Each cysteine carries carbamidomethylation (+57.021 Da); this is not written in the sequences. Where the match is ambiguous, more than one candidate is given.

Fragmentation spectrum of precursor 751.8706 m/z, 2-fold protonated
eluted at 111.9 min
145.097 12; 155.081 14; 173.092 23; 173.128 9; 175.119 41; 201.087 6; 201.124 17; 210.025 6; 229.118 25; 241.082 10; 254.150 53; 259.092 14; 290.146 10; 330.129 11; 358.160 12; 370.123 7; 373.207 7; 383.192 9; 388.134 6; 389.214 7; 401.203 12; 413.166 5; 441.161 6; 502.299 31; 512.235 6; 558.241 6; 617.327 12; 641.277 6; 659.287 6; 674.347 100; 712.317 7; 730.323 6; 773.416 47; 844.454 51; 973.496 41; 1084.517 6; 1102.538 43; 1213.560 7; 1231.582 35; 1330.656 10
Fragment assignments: 175.12 = y1; 290.15 = y2; 389.21 = y3; 502.30 = y4; 617.33 = y5; 674.35 = y6; 773.42 = y7; 844.45 = y8; 973.50 = y9; 1102.54 = y10; 1231.58 = y11; 1330.66 = y12; 173.09 = b2; 401.20 = b4; 659.29 = b6; 730.32 = b7; 1213.56 = y11-H2O; 155.08 = b2-H2O; 254.15 = b3-H2O; 383.19 = b4-H2O; 512.24 = b5-H2O; 641.28 = b6-H2O; 712.32 = b7-H2O; 145.10 = a2; 373.21 = a4; 173.13 = int. TV-CO; 201.09 = int. EA; 201.12 = int. TV; 229.12 = int. VE; 241.08 = int. EE-H2O; 259.09 = int. EE; 330.13 = int. EEA; 358.16 = int. VEE; 370.12 = int. EEE-H2O; 388.13 = int. EEE
Best candidate: ATVEEEAVGDLVDR (very high, 99%)
Mods: none
Calculated monoisotopic mass: 1501.7260 Da
Bond coverage: 12 of 13
Measured neutral mass: 1501.727 Da
Stretches of unproven order: A1-T2

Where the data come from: Organisms in this study: Leishmania tarentolae and Trypanosoma cruzi cruzi. Digested with trypsin. The experiment used Q Exactive as its mass spectrometer.